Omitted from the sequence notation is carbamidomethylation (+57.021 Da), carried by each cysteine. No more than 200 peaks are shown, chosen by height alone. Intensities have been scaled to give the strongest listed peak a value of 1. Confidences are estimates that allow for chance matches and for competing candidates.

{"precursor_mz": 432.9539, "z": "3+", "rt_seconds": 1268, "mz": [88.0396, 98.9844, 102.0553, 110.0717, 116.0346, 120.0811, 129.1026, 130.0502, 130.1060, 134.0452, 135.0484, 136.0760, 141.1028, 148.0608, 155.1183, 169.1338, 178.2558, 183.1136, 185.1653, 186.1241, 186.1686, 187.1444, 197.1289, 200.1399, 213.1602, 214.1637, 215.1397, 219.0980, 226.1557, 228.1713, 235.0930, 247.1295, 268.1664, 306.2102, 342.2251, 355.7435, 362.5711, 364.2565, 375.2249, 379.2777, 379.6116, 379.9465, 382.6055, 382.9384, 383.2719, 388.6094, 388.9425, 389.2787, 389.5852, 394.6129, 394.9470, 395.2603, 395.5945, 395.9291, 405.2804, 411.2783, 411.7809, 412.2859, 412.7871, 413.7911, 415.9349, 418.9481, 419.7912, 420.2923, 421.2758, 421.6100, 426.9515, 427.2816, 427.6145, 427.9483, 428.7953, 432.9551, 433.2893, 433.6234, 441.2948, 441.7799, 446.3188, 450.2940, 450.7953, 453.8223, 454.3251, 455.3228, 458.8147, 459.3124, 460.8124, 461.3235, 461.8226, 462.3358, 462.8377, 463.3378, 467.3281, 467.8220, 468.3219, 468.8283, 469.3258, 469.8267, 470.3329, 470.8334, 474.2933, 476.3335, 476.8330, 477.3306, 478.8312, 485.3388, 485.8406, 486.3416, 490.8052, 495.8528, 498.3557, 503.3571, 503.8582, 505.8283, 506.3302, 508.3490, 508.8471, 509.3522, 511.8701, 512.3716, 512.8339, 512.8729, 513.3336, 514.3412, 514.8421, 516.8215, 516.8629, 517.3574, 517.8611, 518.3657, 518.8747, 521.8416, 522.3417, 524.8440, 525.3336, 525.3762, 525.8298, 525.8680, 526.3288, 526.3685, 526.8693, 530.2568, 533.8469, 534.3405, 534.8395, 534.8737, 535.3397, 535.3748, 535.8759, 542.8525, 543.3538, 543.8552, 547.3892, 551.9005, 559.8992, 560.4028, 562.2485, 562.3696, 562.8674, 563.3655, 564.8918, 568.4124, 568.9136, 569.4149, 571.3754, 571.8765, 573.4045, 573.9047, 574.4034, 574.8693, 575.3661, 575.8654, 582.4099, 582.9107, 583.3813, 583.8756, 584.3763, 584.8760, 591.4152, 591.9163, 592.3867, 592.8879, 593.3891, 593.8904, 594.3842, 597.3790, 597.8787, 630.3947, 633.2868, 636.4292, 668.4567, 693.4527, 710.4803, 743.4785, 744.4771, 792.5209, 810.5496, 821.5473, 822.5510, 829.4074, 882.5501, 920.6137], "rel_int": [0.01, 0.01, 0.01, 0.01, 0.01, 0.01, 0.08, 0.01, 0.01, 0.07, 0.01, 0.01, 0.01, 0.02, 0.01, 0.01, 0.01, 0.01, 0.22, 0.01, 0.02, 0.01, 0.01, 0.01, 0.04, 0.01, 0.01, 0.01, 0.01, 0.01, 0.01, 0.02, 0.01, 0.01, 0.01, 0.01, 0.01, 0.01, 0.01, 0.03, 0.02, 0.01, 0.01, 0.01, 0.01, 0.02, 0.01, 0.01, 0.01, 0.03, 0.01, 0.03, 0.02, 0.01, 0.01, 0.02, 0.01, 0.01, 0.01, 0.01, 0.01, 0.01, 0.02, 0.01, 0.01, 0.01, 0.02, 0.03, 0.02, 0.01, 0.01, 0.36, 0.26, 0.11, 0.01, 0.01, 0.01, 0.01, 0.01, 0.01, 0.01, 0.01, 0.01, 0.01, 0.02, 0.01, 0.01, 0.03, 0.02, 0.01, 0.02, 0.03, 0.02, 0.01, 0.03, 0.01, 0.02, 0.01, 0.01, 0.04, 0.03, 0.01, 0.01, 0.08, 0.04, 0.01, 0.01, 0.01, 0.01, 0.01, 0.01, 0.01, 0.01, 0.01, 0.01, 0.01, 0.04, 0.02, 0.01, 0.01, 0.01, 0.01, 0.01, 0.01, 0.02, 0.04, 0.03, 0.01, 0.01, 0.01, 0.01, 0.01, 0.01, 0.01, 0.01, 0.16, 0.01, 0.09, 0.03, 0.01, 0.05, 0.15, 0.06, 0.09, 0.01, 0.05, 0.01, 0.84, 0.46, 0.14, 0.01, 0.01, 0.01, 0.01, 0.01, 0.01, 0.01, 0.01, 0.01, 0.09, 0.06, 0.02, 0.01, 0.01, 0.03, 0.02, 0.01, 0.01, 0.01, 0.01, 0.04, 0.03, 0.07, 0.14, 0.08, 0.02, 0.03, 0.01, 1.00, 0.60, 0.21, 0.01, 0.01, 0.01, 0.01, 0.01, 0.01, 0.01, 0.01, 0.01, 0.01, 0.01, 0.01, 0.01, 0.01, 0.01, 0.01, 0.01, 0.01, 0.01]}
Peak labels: y1 = 134.0452, y2 = 247.1295, y3 = 375.2249, y4 = 474.2933, y5 = 630.3947, y6 = 743.4785, y7 2+ = 450.2940, y8 2+ = 514.3412, y9 2+ = 542.8525, y10 2+ = 592.3867, y10 3+ = 395.2603, b2 = 213.1602, b9 2+ = 525.8680, b10 2+ = 582.4099, y1-H2O = 116.0346, y7-NH3 = 882.5501, y7-NH3 2+ = 441.7799, y8-NH3 2+ = 505.8283, y9-H2O 2+ = 533.8469, y9-NH3 2+ = 534.3405, y10-H2O 2+ = 583.3813, y10-NH3 2+ = 583.8756, b9-H2O 2+ = 516.8629, b9-NH3 2+ = 517.3574, b10-H2O 2+ = 573.4045, a2 = 185.1653, p-H2O 3+ = 426.9515, p-NH3 3+ = 427.2816, p 3+ = 432.9551, GK internal = 186.1241, VK internal = 228.1713, GKR internal = 342.2251, VGKR internal = 441.2948, imm. D = 88.0396, y1 M+1 = 135.0484, a2 M+1 = 186.1686, b2 M+1 = 214.1637, y10 3+ M+1 = 395.5945, y10 3+ M+2 = 395.9291, p-NH3 3+ M+1 = 427.6145, p-NH3 3+ M+2 = 427.9483, p 3+ M+1 = 433.2893, p 3+ M+2 = 433.6234, y7 2+ M+1 = 450.7953, y8-NH3 2+ M+1 = 506.3302, y8 2+ M+1 = 514.8421, b9-NH3 2+ M+1 = 517.8611, b9-NH3 2+ M+2 = 518.3657, b9 2+ M+1 = 526.3685, b9 2+ M+2 = 526.8693, y9-NH3 2+ M+1 = 534.8395, y9-NH3 2+ M+2 = 535.3397, y9 2+ M+1 = 543.3538, y9 2+ M+2 = 543.8552, b10-H2O 2+ M+1 = 573.9047, b10-H2O 2+ M+2 = 574.4034, b10 2+ M+1 = 582.9107, y10-NH3 2+ M+1 = 584.3763, y10-NH3 2+ M+2 = 584.8760, y10 2+ M+1 = 592.8879, y10 2+ M+2 = 593.3891, y10 2+ M+3 = 593.8904, y6 M+1 = 744.4771
Possible peptides:
  IVGKRIRVKLD (near certain, 99%)
PTMs: none; Theoretical neutral mass: 1295.8401 Da; Precursor error: -0.2 ppm; Bonds covered: 10 of 10; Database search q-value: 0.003; From protein: Small ribosomal subunit protein eS7 (RPS7, P62081); Cleavage: one end was not made by the enzyme; Residues the ladder does not order: none

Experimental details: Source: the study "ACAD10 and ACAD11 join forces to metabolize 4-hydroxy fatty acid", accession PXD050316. The sample was prepared from Homo sapiens. Experimental condition: material: cell lysate affinity pull-down; extract: anti-HA pull-down. Proteins were subjected to digestion with Glu-C. The mass spectrometer used was Orbitrap Fusion Lumos, with HCD as the fragmentation method.